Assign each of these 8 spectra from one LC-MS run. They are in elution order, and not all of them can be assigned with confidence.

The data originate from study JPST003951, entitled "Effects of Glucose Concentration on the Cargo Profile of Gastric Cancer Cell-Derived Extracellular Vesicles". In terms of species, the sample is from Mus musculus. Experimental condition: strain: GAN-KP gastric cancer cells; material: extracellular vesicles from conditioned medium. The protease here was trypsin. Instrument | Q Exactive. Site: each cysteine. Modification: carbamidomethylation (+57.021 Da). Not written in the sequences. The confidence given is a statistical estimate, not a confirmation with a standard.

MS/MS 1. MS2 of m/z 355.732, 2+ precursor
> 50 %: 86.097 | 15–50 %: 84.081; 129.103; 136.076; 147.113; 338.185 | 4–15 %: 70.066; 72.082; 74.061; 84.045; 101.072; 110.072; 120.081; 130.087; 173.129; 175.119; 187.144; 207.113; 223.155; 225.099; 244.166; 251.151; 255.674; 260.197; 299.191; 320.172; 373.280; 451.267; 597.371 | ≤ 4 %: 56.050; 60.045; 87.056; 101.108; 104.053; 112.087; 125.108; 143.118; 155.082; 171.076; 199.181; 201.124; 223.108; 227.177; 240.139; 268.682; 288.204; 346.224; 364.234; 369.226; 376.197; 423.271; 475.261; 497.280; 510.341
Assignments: none
Proposed sequence: no peptide assigned

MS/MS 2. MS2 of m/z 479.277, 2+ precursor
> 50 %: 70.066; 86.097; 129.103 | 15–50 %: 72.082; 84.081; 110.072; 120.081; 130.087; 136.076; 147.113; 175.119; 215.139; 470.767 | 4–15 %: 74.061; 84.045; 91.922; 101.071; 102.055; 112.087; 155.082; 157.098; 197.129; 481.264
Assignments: none
Proposed sequence: no reliable match

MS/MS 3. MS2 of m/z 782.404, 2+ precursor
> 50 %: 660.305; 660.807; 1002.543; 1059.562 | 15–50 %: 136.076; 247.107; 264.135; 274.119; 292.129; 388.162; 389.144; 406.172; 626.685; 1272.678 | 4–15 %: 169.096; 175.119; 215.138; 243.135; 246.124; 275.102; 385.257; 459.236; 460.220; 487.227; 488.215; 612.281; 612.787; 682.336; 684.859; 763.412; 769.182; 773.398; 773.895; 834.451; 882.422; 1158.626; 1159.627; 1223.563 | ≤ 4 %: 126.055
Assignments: none
Proposed sequence: unknown

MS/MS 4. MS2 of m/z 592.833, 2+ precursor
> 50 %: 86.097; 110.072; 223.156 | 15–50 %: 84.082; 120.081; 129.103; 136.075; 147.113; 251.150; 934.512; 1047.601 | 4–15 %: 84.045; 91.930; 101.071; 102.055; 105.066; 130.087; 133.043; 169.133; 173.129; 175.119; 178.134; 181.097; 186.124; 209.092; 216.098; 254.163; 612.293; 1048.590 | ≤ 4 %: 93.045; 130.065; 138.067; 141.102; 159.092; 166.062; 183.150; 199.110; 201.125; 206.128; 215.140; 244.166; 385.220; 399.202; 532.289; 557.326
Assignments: none
Proposed sequence: none found

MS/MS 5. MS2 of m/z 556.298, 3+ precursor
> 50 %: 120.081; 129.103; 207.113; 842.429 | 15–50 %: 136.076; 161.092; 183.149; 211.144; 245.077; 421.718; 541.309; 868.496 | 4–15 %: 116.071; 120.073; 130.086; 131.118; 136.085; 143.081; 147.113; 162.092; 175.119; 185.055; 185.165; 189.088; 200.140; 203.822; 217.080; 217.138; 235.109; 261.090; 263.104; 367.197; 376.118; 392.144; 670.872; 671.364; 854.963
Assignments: none
Proposed sequence: no reliable match

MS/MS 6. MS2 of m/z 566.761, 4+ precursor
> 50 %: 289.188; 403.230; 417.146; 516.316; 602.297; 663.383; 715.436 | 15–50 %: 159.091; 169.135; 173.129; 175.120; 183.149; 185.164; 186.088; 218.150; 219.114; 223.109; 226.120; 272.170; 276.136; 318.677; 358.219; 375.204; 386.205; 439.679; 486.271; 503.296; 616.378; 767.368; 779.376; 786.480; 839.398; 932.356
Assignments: none
Proposed sequence: not identified

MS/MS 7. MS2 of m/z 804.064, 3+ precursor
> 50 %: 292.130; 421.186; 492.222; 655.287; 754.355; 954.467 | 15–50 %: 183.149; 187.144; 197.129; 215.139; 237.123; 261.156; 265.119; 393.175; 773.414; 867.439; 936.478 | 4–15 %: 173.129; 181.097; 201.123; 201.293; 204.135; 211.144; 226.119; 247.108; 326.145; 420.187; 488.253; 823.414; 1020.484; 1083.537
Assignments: none
Proposed sequence: unassigned

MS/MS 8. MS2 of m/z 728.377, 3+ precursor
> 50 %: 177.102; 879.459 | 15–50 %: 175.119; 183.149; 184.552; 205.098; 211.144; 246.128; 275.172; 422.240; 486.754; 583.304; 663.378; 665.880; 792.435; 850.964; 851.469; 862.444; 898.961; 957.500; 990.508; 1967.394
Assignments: none
Proposed sequence: no confident match